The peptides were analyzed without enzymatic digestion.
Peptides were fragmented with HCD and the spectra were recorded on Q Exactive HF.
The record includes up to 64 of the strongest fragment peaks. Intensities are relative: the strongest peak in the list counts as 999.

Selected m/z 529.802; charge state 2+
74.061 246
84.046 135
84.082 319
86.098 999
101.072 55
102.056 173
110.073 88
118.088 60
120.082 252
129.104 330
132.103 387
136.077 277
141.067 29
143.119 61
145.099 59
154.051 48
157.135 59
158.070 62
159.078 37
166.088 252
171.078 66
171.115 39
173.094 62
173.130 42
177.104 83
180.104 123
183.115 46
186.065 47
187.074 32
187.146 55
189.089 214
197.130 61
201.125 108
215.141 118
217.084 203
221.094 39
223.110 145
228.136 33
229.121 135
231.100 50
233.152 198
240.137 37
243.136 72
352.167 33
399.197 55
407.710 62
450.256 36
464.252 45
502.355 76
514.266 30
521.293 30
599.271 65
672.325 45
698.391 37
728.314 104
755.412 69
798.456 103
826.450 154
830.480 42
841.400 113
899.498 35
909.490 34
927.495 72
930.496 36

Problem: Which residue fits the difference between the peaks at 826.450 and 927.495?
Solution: They sit 101.045 apart, and that matches threonine (T) (residue mass 101.048).

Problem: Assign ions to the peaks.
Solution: immonium T (74.061) | immonium E-H2O (84.046) | immonium L/I (86.098) | immonium E (102.056) | y(1) (132.103) | a(2) (201.125) | y(2)-H2O (215.141) | b(2) (229.121) | y(2) (233.152) | b(9)(2+) (464.252) | b(4) (514.266) | b(6) (698.391) | b(7) (755.412) | a(8) (798.456) | b(8) (826.450) | y(8) (830.480) | a(9) (899.498) | b(9)-H2O (909.490) | b(9) (927.495)

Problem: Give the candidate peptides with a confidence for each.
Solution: VEERLAGATL, 0.99